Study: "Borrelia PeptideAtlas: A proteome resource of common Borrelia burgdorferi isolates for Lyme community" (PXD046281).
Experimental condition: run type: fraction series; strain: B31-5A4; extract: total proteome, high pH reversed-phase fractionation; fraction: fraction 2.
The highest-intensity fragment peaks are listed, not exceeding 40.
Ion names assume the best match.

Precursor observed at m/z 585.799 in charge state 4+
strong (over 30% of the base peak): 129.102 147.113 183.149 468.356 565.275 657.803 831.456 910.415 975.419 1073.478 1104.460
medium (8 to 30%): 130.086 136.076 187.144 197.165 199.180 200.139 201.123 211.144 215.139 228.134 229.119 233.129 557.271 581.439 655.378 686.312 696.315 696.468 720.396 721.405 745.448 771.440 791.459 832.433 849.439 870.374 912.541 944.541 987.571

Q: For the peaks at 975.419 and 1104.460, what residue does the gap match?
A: Observed difference: 129.041. Matching residue: glutamate (E). Residue mass: 129.043.

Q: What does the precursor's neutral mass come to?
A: From (m/z − 1.00728) × 4 we get 2339.167 Da.

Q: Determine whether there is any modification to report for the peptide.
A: Yes, this peptide carries oxidation on W14.

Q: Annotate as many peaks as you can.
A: 129.102 y1-H2O+, 1104.460 y9+, 657.803 y11++, 147.113 y1+, 975.419 y8+, 468.356 b4+, 557.271 y5+, 581.439 b5+, 912.541 b8+, 130.086 y1-NH3+, 696.468 b6+, 870.374 y7-H2O+, 686.312 y6+

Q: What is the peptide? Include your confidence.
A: KILLLDSENPIESW[+15.9949]ESHGEK
Estimated confidence: almost certain